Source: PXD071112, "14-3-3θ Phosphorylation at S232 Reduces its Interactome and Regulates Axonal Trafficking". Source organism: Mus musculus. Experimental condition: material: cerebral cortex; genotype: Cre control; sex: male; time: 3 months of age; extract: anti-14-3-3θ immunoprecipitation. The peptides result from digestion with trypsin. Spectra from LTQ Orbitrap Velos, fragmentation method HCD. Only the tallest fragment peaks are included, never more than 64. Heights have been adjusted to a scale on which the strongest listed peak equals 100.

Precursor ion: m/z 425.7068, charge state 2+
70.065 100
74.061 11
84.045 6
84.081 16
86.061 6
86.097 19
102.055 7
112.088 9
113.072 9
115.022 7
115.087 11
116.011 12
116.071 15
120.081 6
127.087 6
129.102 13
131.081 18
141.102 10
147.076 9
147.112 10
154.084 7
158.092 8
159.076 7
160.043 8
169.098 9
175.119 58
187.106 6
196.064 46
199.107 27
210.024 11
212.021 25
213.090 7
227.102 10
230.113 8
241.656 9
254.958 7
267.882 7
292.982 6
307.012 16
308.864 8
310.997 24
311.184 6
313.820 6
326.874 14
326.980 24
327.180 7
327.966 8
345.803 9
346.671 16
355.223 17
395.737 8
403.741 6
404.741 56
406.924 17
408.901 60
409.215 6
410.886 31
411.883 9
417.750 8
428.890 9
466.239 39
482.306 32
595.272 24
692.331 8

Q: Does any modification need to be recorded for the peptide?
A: No modifications to list.

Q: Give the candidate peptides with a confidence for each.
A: {"GTPEGFSR": "98%"}

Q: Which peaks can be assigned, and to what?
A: 70.065 P immonium; 175.119 y1+; 466.239 y4+; 595.272 y5+; 131.081 a2+; 346.671 y6++; 74.061 T immonium; 112.088 R-NH3 immonium; 692.331 y6+; 158.092 y1-NH3+; 102.055 E immonium; 159.076 b2+; 120.081 F immonium; 84.045 E-H2O immonium; 409.215 y3+

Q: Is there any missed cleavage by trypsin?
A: No site was missed.

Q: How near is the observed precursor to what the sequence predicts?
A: The calculated m/z equals 425.7063; accordingly, the error equals +1.1 ppm.

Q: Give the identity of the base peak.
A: What appears at m/z 70.065 is P immonium, namely the immonium ion of proline.

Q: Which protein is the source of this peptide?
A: Tuberin (Tsc2, Q61037), residues 752 to 759.